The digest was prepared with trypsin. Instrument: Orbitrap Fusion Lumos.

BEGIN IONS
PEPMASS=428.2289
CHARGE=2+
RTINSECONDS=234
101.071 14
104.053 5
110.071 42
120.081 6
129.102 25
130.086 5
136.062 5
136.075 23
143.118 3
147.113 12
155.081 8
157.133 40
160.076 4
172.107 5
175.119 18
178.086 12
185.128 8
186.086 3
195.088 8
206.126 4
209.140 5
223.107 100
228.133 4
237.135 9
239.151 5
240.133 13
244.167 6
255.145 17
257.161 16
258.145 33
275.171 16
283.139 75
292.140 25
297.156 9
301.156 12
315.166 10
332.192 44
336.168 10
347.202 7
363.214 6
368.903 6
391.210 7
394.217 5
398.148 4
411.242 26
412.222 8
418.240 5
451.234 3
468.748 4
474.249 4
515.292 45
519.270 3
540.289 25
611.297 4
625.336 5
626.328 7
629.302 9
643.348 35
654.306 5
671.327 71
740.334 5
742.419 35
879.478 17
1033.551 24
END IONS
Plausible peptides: {"AIMEHVR": "85%", "anything else": "15%"}
Modifications: none
Monoisotopic mass: 854.4433 Da
Precursor mass error: -0.0 ppm
Backbone bonds with an ion: 4 of 6
Stretches of unproven order: A1-I2, H5-V6
Marked peaks: y5 = 671.327 | H immonium = 110.071 | a2 = 157.133 | y3 = 411.242 | y4 = 540.289 | y1 = 175.119 | y2-17 = 257.161 | y5^2 = 336.168 | b2 = 185.128 | M immonium = 104.053 | y5-17 = 654.306 | y3-17 = 394.217 | MEH internal = 398.148